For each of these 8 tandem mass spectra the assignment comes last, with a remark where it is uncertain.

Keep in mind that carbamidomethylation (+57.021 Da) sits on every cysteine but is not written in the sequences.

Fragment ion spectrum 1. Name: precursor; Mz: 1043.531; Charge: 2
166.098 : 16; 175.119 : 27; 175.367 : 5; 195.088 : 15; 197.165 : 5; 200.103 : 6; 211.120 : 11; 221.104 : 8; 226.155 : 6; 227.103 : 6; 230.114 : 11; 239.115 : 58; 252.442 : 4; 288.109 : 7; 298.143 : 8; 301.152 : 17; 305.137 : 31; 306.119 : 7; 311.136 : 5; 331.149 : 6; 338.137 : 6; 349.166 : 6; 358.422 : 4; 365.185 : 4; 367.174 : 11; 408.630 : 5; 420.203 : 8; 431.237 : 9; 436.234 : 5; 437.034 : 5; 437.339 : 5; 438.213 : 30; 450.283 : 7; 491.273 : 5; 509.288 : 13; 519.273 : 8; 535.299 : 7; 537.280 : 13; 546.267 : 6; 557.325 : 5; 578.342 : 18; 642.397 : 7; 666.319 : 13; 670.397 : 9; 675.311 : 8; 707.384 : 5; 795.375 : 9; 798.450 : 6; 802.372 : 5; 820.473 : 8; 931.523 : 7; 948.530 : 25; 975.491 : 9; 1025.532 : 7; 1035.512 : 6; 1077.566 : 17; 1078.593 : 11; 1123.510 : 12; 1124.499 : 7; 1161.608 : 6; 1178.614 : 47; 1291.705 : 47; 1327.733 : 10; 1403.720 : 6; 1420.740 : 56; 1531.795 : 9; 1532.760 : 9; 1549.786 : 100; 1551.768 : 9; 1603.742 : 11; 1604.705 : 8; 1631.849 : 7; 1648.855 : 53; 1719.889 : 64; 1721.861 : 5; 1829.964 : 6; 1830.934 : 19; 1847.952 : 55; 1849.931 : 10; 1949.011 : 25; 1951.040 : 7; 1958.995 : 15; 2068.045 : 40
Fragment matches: 175.119 y1, 450.283 y3, 578.342 y4, 707.384 y5, 820.473 y6, 948.530 y7, 1077.566 y8, 1178.614 y9, 1291.705 y10, 1420.740 y11, 1549.786 y12, 1648.855 y13, 1719.889 y14, 1847.952 y15, 1949.011 y16, 239.115 b2, 367.174 b3, 438.213 b4, 537.280 b5, 666.319 b6, 795.375 b7, 1161.608 y9-NH3, 1403.720 y11-NH3, 1531.795 y12-H2O, 1532.760 y12-NH3, 1631.849 y13-NH3, 1829.964 y15-H2O, 1830.934 y15-NH3, 221.104 b2-H2O, 349.166 b3-H2O, 420.203 b4-H2O, 519.273 b5-H2O, 211.120 a2, 200.103 int. QA, 230.114 int. TQ, 301.152 int. TQA
Best hit: HTQAVEELTEQLEQFKR (confidence 99%)

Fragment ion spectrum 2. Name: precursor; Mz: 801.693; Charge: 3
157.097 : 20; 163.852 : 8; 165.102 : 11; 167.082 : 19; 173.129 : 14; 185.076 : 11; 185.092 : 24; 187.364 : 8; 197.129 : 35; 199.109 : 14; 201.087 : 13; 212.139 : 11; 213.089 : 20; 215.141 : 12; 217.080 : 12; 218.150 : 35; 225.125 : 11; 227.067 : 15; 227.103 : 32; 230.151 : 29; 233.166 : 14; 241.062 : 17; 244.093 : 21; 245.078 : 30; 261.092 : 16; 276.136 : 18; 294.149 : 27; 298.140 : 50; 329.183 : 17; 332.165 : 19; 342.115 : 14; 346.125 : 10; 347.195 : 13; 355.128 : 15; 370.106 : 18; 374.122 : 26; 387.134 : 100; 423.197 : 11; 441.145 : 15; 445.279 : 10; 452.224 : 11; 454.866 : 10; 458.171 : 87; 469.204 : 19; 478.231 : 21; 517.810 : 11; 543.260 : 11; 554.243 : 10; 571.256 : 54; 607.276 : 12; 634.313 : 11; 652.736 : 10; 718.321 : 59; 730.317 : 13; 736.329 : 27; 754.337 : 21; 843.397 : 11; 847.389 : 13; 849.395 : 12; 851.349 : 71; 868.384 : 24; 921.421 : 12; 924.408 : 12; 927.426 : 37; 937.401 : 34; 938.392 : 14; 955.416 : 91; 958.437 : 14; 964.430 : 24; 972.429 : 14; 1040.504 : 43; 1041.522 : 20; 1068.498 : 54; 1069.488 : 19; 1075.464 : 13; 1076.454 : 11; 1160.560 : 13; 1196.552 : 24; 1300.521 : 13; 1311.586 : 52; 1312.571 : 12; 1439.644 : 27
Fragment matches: 218.150 y2, 347.195 y3, 478.231 y4, 607.276 y5, 736.329 y6, 851.349 y7, 964.430 y8, 225.125 b2, 754.337 b6, 868.384 b7, 955.416 b8, 1068.498 b9, 1196.552 b10, 1311.586 b11, 1439.644 b12, 329.183 y3-H2O, 1075.464 y9-NH3, 937.401 b8-H2O, 938.392 b8-NH3, 469.204 b8-H2O++, 197.129 a2, 1040.504 a9, 374.122 int. EDE
Best hit: [Gln->pyro-Glu]-QLEDERNSLQDQLDEEMEAK (confidence 99%)

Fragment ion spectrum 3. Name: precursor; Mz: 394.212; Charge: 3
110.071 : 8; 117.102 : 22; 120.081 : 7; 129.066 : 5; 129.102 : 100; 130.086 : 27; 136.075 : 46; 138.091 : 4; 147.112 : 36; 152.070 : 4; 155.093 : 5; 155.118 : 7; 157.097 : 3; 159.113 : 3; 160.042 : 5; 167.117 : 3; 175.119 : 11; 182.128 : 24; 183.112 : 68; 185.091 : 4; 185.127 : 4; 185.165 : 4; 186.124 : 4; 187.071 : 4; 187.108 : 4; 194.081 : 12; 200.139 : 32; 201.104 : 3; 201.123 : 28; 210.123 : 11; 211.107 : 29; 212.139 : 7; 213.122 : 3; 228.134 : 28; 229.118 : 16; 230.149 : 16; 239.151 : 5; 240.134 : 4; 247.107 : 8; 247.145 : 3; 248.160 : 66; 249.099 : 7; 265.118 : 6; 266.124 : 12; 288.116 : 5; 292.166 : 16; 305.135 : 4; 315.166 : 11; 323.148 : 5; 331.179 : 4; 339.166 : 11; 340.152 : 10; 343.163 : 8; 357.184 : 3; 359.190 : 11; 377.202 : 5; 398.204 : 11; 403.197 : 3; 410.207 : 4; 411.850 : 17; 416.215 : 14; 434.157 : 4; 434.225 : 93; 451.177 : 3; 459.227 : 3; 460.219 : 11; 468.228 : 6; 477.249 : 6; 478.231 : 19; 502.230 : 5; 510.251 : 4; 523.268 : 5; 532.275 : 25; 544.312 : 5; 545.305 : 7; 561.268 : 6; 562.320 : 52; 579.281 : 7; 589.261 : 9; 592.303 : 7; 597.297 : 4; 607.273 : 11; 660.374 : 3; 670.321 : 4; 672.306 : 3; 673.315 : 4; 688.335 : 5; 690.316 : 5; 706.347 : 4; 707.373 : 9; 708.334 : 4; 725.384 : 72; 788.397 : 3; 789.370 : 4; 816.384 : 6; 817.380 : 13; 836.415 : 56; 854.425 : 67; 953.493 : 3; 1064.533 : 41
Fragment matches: 147.112 y1, 248.160 y2, 377.202 y3, 434.225 y4, 562.320 y5, 725.384 y6, 854.425 y7, 953.493 y8, 477.249 y8++, 228.134 b2, 129.102 y1-H2O, 130.086 y1-NH3, 230.149 y2-H2O, 359.190 y3-H2O, 416.215 y4-H2O, 544.312 y5-H2O, 707.373 y6-H2O, 836.415 y7-H2O, 1064.533 y9-NH3, 532.275 y9-H2O++, 210.123 b2-H2O, 211.107 b2-NH3, 200.139 a2, 186.124 int. KG, 187.071 int. GE, 201.123 int. VE-CO, 229.118 int. VE, 288.116 int. GET, 292.166 int. YK, 315.166 int. KGE, 478.231 int. EYKG, 136.075 imm Y
Best hit: VQVEYKGETK (confidence 99%)

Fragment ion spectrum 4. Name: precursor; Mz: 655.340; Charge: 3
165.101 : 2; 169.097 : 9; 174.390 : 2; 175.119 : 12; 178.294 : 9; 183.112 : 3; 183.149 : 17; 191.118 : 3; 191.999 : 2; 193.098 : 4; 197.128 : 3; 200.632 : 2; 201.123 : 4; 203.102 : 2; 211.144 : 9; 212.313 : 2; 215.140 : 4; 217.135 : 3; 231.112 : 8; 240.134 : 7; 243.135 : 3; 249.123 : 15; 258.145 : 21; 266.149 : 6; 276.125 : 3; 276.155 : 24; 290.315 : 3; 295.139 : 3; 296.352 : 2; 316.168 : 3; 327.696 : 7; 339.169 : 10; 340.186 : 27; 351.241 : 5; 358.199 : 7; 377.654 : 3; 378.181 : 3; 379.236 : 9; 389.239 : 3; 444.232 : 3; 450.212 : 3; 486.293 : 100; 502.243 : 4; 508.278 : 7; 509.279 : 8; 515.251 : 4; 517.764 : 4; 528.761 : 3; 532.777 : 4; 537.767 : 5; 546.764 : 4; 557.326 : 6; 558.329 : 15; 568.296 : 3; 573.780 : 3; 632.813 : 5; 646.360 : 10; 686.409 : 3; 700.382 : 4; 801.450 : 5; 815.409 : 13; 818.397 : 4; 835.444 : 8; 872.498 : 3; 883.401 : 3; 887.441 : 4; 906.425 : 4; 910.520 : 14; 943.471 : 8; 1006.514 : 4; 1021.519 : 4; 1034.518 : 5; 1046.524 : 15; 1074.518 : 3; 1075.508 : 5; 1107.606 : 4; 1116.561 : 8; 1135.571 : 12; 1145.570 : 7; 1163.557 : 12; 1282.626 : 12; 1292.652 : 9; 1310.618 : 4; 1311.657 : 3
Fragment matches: 276.155 y2, 389.239 y3, 486.293 y4, 557.326 y5, 327.696 y6++, 801.450 y7, 872.498 y8, 700.382 y13++, 546.764 b9++, 1163.557 b10, 1310.618 b11, 258.145 y2-H2O, 835.444 y15-H2O++, 502.243 b8-H2O++, 1074.518 b9-H2O, 1075.508 b9-NH3, 537.767 b9-H2O++, 1145.570 b10-H2O, 573.780 b10-NH3++, 249.123 a2, 1135.571 a10, 1282.626 a11, 266.149 int. PAP, 340.186 int. PIE, 379.236 int. PAPI, 508.278 int. PAPIE
Best hit: EFKCRVNSAAFPAPIEK (confidence 99%)

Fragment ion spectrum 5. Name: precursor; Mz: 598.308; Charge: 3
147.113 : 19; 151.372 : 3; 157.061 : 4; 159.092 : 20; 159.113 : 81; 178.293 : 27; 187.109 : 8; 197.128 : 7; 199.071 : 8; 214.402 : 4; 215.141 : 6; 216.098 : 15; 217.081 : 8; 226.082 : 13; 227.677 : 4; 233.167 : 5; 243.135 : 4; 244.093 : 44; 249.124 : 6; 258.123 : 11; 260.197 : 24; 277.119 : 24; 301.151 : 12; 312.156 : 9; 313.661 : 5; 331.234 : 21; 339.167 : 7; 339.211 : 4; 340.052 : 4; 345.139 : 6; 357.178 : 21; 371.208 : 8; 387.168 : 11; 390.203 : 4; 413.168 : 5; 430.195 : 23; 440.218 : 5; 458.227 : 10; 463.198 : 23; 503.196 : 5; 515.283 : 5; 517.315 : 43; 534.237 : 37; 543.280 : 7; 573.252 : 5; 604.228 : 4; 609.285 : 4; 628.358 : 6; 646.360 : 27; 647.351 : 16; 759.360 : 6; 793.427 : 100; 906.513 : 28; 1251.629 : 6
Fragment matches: 147.113 y1, 260.197 y2, 331.234 y3, 517.315 y4, 646.360 y5, 793.427 y6, 906.513 y7, 187.109 b2, 301.151 b3, 430.195 b4, 543.280 b5, 759.360 b7, 413.168 b4-NH3, 159.113 a2, 515.283 a5, 197.128 int. LT-H2O, 199.071 int. TD-H2O, 215.141 int. LT, 216.098 int. NE-CO, 217.081 int. TD, 226.082 int. NE-H2O, 243.135 int. EL, 244.093 int. NE, 249.124 int. FE-CO, 258.123 int. WA, 277.119 int. FE, 339.167 int. NEL-H2O, 345.139 int. TDQ, 357.178 int. NEL, 371.208 int. WAL, 387.168 int. EWA, 390.203 int. IFE, 458.227 int. NELT, 463.198 int. FEW, 534.237 int. FEWA, 159.092 imm W
Best hit: SVNELTDQIFEWALK (confidence 99%)

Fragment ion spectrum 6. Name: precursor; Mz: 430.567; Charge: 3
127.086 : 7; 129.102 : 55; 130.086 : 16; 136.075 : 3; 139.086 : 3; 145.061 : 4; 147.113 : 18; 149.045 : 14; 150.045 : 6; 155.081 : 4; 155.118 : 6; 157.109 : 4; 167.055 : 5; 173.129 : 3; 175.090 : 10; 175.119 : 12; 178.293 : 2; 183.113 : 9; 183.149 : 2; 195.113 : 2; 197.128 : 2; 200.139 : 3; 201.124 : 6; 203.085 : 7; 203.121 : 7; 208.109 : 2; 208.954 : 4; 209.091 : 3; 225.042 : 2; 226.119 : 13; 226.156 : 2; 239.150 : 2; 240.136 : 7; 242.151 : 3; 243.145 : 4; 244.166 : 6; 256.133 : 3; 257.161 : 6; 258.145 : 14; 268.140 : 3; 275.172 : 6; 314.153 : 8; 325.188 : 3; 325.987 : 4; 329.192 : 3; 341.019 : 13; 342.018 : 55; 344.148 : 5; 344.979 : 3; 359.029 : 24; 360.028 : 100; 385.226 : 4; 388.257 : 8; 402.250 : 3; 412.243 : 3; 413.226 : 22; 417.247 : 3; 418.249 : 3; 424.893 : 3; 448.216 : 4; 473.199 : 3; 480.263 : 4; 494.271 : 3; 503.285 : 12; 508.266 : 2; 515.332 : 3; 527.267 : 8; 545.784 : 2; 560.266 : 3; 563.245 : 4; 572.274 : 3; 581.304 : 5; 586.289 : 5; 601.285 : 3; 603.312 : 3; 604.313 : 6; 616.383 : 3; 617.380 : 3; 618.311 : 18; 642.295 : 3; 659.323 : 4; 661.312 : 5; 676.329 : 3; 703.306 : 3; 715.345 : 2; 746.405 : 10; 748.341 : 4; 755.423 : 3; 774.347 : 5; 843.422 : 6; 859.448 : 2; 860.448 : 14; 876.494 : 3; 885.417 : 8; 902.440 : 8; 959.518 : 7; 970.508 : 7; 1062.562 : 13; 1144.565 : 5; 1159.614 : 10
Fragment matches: 147.113 y1, 275.172 y2, 388.257 y3, 503.285 y4, 618.311 y5, 746.405 y6, 860.448 y7, 959.518 y8, 480.263 y8++, 545.784 y9++, 581.304 y10++, 200.139 b2, 902.440 b8, 508.266 b9++, 129.102 y1-H2O, 130.086 y1-NH3, 257.161 y2-H2O, 258.145 y2-NH3, 601.285 y5-NH3, 843.422 y7-NH3, 1144.565 y10-NH3, 183.113 b2-NH3, 314.153 b3-NH3, 412.243 b4-H2O, 413.226 b4-NH3, 527.267 b5-NH3, 885.417 b8-NH3, 424.893 p-NH3+++, 344.148 int. DDI, 473.199 int. NKDD
Best hit: KAMVNKDDIQK (confidence 99%)

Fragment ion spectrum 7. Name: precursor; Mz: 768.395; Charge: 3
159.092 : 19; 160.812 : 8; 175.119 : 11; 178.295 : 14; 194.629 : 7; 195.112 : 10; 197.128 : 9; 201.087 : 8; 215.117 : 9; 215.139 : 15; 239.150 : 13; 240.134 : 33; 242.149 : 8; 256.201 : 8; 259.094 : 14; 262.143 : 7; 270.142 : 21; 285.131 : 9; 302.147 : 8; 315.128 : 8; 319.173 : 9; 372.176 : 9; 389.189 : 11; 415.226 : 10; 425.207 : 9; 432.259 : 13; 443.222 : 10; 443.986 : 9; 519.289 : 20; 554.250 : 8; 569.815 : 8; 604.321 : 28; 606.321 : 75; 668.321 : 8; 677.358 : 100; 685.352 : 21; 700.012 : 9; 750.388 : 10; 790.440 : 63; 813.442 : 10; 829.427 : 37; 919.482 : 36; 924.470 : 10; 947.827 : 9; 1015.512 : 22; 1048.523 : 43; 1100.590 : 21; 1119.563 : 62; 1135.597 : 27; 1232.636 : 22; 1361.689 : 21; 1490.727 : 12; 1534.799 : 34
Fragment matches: 175.119 y1, 319.173 y3, 432.259 y4, 519.289 y5, 606.321 y6, 677.358 y7, 790.440 y8, 919.482 y9, 1048.523 y10, 1119.563 y11, 1232.636 y12, 1361.689 y13, 1490.727 y14, 443.222 b4, 685.352 b6, 813.442 b7, 215.117 y2-NH3, 302.147 y3-NH3, 415.226 y4-NH3, 1015.512 y19-NH3++, 239.150 b2-H2O, 240.134 b2-NH3, 270.142 b5-NH3++, 668.321 b6-NH3, 924.470 b8-H2O, 201.087 int. AE, 259.094 int. EE, 315.128 int. QAD, 372.176 int. EEL
Best hit: KQADLEKEELAEELASSLSGR (confidence 99%)

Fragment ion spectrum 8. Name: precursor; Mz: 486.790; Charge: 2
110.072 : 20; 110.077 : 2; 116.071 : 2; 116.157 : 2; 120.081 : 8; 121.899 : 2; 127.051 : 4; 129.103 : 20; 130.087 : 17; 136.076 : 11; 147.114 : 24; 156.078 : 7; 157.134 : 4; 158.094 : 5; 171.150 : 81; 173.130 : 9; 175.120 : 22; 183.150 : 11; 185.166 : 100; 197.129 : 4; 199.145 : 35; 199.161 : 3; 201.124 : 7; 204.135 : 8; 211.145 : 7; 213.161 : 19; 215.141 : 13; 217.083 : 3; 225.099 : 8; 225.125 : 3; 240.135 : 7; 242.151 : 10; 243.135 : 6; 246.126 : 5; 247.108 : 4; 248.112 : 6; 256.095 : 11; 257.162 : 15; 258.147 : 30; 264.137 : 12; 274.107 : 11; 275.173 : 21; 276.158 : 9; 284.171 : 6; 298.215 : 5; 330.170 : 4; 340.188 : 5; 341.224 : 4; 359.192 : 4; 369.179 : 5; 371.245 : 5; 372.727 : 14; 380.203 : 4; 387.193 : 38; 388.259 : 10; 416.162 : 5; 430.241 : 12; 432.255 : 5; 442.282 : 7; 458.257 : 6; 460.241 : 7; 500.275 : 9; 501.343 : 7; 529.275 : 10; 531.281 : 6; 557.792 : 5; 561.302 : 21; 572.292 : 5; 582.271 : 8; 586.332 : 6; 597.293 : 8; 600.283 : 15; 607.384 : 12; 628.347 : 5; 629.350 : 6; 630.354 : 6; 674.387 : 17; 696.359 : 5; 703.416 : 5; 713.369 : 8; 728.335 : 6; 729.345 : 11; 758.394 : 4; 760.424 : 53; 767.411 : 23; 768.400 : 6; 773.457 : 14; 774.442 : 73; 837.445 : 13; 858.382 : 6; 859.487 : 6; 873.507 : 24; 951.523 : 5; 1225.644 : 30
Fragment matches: 147.114 y1, 275.173 y2, 388.259 y3, 501.343 y4, 774.442 y7, 873.507 y8, 199.145 b2, 129.103 y1-H2O, 130.087 y1-NH3, 257.162 y2-H2O, 258.147 y2-NH3, 171.150 a2, 256.095 int. GSE-H2O, 274.107 int. GSE, 330.170 int. SEL, 387.193 int. GSEL
Best hit: VVGSELIQK (confidence 65%); or VIGSELVQK (confidence 25%)
More than one sequence is compatible with the scan.

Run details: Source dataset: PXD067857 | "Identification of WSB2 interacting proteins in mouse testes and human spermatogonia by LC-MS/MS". Species listed for the study: Homo sapiens and Mus musculus. Sample conditions: material: testis lysate; treatment: control IgG pull-down. Proteolysis was carried out with trypsin. Analysis was carried out on Orbitrap Fusion Lumos. Fragment peaks have been charge-reduced to 1+ wherever their charge could be determined.